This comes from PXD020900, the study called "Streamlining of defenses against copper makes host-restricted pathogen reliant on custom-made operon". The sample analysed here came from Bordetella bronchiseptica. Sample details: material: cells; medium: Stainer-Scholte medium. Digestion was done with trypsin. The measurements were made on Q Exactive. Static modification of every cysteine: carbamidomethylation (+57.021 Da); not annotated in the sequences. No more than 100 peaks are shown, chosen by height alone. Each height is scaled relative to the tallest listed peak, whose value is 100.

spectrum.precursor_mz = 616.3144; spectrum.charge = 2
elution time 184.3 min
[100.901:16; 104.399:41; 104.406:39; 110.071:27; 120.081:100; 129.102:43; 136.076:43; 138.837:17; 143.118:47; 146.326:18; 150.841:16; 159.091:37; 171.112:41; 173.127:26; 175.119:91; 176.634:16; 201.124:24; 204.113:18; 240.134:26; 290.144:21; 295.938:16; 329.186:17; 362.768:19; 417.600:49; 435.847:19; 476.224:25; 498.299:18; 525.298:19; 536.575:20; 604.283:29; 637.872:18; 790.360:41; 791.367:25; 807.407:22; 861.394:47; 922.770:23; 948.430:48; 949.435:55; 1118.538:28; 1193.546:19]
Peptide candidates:
- LGLSAWQWDR | 99%
Modifications: none | Formula: C57H82N16O15 | Monoisotopic mass: 1230.6146 Da | Precursor mass error: -0.3 ppm | Intensity explained: 42% | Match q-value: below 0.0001 | Protein: Arylsulfatase (L490_0641, A0ABR4RLQ7) | Precursor neutral mass: 1230.614 Da
Assigned peaks:
143.118 → a2+
159.091 → imm(W)
171.112 → b2+
175.119 → y1+
290.144 → y2+
476.224 → y3+
604.283 → y4+
790.360 → y5+
791.367 → y5+ isotope
861.394 → y6+
948.430 → y7+
949.435 → y7+ isotope
1118.538 → y9+